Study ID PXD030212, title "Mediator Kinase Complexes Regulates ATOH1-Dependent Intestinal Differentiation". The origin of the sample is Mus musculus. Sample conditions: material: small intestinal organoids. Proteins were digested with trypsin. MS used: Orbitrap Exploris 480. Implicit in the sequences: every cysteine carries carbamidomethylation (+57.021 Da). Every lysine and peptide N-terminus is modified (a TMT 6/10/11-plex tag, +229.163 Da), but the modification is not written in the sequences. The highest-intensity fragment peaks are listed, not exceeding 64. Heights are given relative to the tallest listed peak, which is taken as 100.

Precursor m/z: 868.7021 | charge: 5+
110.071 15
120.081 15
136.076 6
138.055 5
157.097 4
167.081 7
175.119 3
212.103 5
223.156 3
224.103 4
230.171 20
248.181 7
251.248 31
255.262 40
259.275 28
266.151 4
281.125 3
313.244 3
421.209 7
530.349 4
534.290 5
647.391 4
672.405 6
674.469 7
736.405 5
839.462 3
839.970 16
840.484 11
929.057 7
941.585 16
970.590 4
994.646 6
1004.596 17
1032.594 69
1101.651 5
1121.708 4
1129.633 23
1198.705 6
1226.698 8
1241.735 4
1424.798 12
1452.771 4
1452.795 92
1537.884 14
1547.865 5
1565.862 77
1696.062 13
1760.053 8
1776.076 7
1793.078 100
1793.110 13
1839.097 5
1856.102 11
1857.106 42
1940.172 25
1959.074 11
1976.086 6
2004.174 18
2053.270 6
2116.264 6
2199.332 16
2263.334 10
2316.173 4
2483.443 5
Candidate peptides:
  SKPTCPPPELLGGPSVFIFPPKPKDTLM[+15.9949]ISR | 0.90
Elemental formula: C189[13C]16H332N42[15N]4O51S2
Theoretical neutral mass: 4338.4659 Da
Precursor error: +1.9 ppm
Matched intensity: 45%
Bond coverage: 8 of 30
Precursor neutral mass: 4338.474 Da
Order taken from the database: S1-C5, P8-E9, L10-I18, P21-D25, T26-S30
Explained peaks: 1452.795 = b9 | 1032.594 = b5 | 1857.106 = y12 | 1940.172 = y13-CH4SO | 230.171 = intact tag | 2004.174 = y13 | 1004.596 = a5 | 120.081 = F immonium | 1696.062 = y11-CH4SO | 1793.110 = y12-CH4SO | 1424.798 = a9 | 1959.074 = b15-H2O | 1226.698 = b7 | 1760.053 = y11 | 929.057 = y12^2 | 421.209 = internal PPPE | 2053.270 = y14-CH4SO | 672.405 = y6-CH4SO | 1198.705 = a7 | 1839.097 = y12-H2O | 212.103 = internal GGP | 736.405 = y6 | 1547.865 = b10-H2O | 534.290 = internal PPPEL | 1121.708 = internal PPKPKD | 1241.735 = y9-CH4SO | 175.119 = y1